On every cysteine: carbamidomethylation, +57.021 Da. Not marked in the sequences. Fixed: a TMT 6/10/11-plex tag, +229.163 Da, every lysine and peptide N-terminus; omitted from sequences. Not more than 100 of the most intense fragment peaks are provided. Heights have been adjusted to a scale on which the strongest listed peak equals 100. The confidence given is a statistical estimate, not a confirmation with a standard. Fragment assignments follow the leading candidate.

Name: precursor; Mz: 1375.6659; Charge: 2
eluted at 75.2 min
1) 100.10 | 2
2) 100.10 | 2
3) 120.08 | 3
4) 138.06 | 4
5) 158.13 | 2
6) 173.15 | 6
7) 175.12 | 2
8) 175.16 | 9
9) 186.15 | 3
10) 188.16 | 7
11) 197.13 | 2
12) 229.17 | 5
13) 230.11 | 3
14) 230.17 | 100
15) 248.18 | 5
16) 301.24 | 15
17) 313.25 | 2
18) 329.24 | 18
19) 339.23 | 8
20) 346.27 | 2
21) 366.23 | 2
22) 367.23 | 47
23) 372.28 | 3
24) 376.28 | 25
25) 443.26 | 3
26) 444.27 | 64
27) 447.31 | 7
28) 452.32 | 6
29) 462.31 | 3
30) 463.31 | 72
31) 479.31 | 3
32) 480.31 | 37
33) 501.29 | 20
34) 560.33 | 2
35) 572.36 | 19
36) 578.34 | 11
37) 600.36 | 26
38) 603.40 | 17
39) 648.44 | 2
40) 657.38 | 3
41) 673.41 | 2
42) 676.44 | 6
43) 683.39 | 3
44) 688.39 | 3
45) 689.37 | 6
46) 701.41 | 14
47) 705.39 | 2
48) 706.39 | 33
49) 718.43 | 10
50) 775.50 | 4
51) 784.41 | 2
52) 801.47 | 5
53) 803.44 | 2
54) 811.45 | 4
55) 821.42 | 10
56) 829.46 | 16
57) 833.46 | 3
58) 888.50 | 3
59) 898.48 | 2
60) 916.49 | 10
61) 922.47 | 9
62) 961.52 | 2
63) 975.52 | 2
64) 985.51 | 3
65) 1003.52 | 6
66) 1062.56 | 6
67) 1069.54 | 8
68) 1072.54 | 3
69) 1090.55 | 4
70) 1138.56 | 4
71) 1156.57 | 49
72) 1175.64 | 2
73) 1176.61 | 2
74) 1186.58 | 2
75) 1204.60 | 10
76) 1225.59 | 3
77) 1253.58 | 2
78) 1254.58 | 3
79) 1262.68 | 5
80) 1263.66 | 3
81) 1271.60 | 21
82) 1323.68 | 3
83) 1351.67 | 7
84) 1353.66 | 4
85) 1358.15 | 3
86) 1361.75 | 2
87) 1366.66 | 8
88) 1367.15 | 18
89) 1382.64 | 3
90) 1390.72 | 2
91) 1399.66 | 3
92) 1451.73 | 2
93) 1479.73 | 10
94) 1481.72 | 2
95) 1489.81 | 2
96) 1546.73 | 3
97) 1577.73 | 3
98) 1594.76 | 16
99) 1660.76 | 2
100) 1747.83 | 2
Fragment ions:
- 120.08: imm F
- 230.11: int(TQ)
- 230.17: tag ion
- 301.24: a1
- 329.24: b1
- 376.28: y1
- 444.27: b2
- 463.31: y2
- 501.29: b3
- 560.33: y3-18
- 572.36: a4
- 578.34: y3
- 600.36: b4
- 673.41: a5
- 683.39: b5-18
- 688.39: y4-18
- 689.37: y4-17
- 701.41: b5
- 706.39: y4
- 801.47: a6
- 811.45: b6-18
- 821.42: y5
- 829.46: b6
- 888.50: a7
- 898.48: b7-18
- 916.49: b7
- 922.47: y6
- 985.51: b8-18
- 1003.52: b8
- 1062.56: a9
- 1069.54: y7
- 1072.54: b9-18
- 1090.55: b9
- 1138.56: y8-18
- 1156.57: y8
- 1176.61: a10
- 1204.60: b10
- 1253.58: y9-18
- 1254.58: y9-18 isotope
- 1271.60: y9
- 1323.68: a11
- 1351.67: b11
- 1366.66: p-18^2
- 1367.15: p-17^2
- 1382.64: y10-17
- 1399.66: y10
- 1451.73: a12
- 1479.73: b12
- 1546.73: y11
- 1577.73: b13-17
- 1594.76: b13
- 1660.76: y12
Potential peptides:
1. VDGVTQSSSNFQN[+0.9840]SFTDQDSK	high, 99%
Modifications: deamidation on N13 | Elemental formula: C110[13C]8H182N28[15N]2O45 | Calculated monoisotopic mass: 2749.3084 Da | Error: +3.2 ppm | Intensity explained: 73% | Observed mass: 2749.317 Da | Residues the ladder does not order: none

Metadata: Species: Bos taurus. BCA protein assay; 35 µg protein reduced (DTT), alkylated (IAA), acetone-precipitated, trypsin-digested; TMT sixplex labelling with pooled internal standard; DDA LC-MS/MS on Q Exactive. Sample conditions: material: serum. The digestion used trypsin. Instrument | Q Exactive.